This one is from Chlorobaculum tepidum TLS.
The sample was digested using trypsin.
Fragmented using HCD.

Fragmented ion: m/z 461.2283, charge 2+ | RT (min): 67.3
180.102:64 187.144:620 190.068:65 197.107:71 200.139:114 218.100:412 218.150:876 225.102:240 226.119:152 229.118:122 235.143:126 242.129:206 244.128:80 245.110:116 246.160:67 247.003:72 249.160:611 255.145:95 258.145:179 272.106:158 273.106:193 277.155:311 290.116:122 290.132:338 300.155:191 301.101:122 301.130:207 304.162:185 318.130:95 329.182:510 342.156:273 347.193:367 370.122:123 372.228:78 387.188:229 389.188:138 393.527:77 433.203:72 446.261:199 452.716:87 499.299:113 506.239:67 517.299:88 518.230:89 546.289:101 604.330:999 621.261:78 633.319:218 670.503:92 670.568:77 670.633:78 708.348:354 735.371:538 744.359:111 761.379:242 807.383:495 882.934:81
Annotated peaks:
  218.15 y2
  347.19 y3
  446.26 y4
  517.30 y5
  604.33 y6
  735.37 y7
  318.13 b2
  200.14 y2-H2O
  329.18 y3-H2O
  290.13 a2
  452.72 precursor-NH3^2
  258.15 int. SAV
  272.11 int. MSA-H2O
  290.12 int. MSA
  300.16 int. AVE
  387.19 int. SAVE
  389.19 int. MSAV
Peptide matches:
#1 WMSAVEAK (high)
PTMs: none
Calculated mass: 920.4426 Da
Precursor mass error: -0.6 ppm
Intensity explained: 43%
Bonds covered: 6 of 7
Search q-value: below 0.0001
Taxon: Chlorobaculum tepidum
Observed mass: 920.442 Da
Order taken from the database: A7-K8
Likely interfering peptide: LYVDKQSLEER, 3+, precursor 460.58. Ions: b2 277.16, y2 304.16, y3 433.20, y4 546.29, y5 633.32, y6 761.38